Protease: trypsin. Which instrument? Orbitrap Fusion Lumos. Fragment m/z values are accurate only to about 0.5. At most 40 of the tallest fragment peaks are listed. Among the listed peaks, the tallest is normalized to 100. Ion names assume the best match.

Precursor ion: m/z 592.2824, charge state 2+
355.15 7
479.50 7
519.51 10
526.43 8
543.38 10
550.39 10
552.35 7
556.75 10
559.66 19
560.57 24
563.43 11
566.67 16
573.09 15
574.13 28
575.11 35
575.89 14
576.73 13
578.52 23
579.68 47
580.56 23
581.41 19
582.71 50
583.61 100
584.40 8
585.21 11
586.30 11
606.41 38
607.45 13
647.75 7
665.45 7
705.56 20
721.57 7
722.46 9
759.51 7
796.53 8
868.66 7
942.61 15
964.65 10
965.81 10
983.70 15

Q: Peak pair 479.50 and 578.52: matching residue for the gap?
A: Between the peaks lies a gap of 99.02, matching valine (V), for which the residue mass is 99.07.

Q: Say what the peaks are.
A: y5+ at 519.51, y6+ at 606.41, y7+ at 705.56, y8+ at 868.66, y9+ at 983.70, b4+ at 479.50, b5+ at 578.52, b6+ at 665.45, b5-H2O+ at 560.57, precursor-H2O++ at 583.61, y6+ iso1 at 607.45

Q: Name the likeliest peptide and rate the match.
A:
- LSDYVSEGASR, probability 0.99

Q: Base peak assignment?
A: m/z 583.61 is due to precursor-H2O++, that is, the whole peptide after loss of water.

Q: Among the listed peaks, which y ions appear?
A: y5, y6, y7, y8 and y9.

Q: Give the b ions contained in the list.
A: b4, b5 and b6.

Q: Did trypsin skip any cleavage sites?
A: Zero.